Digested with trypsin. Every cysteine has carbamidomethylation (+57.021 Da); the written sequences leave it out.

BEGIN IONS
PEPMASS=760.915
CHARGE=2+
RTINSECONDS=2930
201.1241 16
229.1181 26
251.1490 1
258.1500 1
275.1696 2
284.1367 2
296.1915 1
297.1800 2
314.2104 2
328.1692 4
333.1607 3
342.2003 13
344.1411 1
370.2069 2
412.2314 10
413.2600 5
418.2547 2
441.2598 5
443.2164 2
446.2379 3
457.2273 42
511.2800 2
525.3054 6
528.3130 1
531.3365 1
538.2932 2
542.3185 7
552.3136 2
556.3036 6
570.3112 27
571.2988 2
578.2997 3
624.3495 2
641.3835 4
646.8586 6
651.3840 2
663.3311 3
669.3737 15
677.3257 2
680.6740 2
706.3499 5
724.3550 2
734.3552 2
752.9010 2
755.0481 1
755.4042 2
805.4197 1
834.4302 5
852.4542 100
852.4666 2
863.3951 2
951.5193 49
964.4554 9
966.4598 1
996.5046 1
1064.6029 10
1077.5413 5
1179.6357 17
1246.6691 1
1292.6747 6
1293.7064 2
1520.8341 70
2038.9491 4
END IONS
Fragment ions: 201.1241 (a2), 229.1181 (b2), 251.1490 (int(IH)), 258.1500 (y2-NH3), 275.1696 (y2), 314.2104 (a3), 342.2003 (b3), 412.2314 (y3), 457.2273 (b4), 525.3054 (y4), 542.3185 (a5), 552.3136 (b5-H2O), 570.3112 (b5), 641.3835 (a6), 646.8586 (y11 2+), 651.3840 (b6-H2O), 669.3737 (b6), 706.3499 (int(PTEIHQ)), 755.4042 (y6), 834.4302 (y7-H2O), 852.4542 (y7), 951.5193 (y8), 996.5046 (b9), 1064.6029 (y9), 1179.6357 (y10), 1246.6691 (b11), 1292.6747 (y11), 1520.8341 (prec)
Proposed peptides:
  DILDIVPTEIHQK	99%
Chemical formula: C68H113N17O22
Calculated monoisotopic mass: 1519.8246 Da
Intensity explained: 83%
Backbone bonds with an ion: 9 of 12
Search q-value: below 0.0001
Likely co-fragmented peptide: FANILTEACSLQR/2 at m/z 761.88, with 446.2379 (b4), 734.3552 (y6), 863.3951 (y7), 964.4554 (y8), 1077.5413 (y9)